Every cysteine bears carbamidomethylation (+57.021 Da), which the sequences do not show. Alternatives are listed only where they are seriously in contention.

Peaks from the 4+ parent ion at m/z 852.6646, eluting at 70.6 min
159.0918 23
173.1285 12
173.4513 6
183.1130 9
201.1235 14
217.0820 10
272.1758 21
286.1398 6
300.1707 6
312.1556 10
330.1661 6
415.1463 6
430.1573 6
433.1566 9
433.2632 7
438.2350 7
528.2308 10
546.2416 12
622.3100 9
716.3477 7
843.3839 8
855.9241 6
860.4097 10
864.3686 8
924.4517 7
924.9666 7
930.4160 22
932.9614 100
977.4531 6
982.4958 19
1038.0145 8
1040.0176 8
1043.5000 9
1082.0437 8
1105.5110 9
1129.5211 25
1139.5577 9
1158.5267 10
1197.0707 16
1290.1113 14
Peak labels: y4 (438.24) | y7 (864.37) | y8 (977.45) | y9 (1105.51) | y14^2 (855.92) | y16^2 (932.96) | y16^3 (622.31) | y17^2 (982.50) | y19^2 (1082.04) | y20^2 (1139.56) | y21^2 (1197.07) | y22^2 (1290.11) | y22^3 (860.41) | b2 (201.12) | b3 (330.17) | b5 (546.24) | b7 (716.35) | y16-NH3^2 (924.45) | y18-NH3^2 (1038.01) | b2-H2O (183.11) | b3-H2O (312.16) | b5-H2O (528.23) | a2 (173.13) | int SE (217.08) | int LW-CO (272.18) | int DLG (286.14) | int LW (300.17) | int DDAQ (430.16) | int SETD (433.16) | immonium W (159.09)
ID: ISETDLGLWDDAQVPGHQQLVQLCHEYGAK
Posterior probability: 99%
Molecular formula: C149H227N41O49S
Precursor mass error: +1.2 ppm
Bond coverage: 15 of 29
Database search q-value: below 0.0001
From protein: NADPH dehydrogenase (namA, A0AA86DXK0)
Protein positions: 67-96
Organism: Sulfurospirillum multivorans
Neutral mass: 3406.629 Da
Likely interfering peptide: ETMDADLSFDFVCR (2+, m/z 853.37): y6 (843.38) | y7 (930.42) | y8 (1043.50) | y9 (1158.53)

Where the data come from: Species in the dataset: Sulfurospirillum multivorans and Sulfurospirillum cavolei NBRC 109482. Experimental condition: material: cells; extract: crude extract, short SDS gel cleanup. Digestion of the proteins employed trypsin. Recorded with HCD fragmentation (instrument: Orbitrap Fusion).